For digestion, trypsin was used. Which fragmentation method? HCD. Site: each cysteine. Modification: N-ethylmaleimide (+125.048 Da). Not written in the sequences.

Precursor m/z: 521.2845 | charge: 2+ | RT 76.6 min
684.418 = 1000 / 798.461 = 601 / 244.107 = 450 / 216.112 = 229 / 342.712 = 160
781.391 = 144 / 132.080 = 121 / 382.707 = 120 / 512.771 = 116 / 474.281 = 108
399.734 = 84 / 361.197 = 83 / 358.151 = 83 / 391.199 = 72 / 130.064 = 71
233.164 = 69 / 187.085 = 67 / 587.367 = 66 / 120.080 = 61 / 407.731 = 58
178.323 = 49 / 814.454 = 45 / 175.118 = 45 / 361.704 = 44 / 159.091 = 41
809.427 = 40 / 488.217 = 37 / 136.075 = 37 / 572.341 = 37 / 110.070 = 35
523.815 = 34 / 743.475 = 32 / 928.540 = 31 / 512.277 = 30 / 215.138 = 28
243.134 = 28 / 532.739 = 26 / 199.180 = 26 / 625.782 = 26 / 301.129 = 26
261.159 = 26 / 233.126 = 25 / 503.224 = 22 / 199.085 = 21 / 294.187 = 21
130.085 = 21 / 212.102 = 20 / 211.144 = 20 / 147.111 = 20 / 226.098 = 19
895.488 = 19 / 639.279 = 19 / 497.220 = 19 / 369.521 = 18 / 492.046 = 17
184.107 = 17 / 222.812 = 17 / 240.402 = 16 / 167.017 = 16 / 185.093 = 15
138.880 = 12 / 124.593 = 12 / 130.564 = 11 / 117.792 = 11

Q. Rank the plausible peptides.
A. GWNPLLWR
Confidence: very strong

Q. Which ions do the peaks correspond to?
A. 159.091 immonium W | 175.118 y1 | 184.107 int. NP-CO | 211.144 int. PL | 212.102 int. NP | 216.112 a2 | 226.098 b2-H2O | 244.107 b2 | 294.187 y4^2+ | 301.129 int. WN | 342.712 y5^2+ | 358.151 b3 | 361.197 y2 | 399.734 y6^2+ | 474.281 y3 | 512.277 p-H2O^2+ | 512.771 p-NH3^2+ | 587.367 y4 | 684.418 y5 | 798.461 y6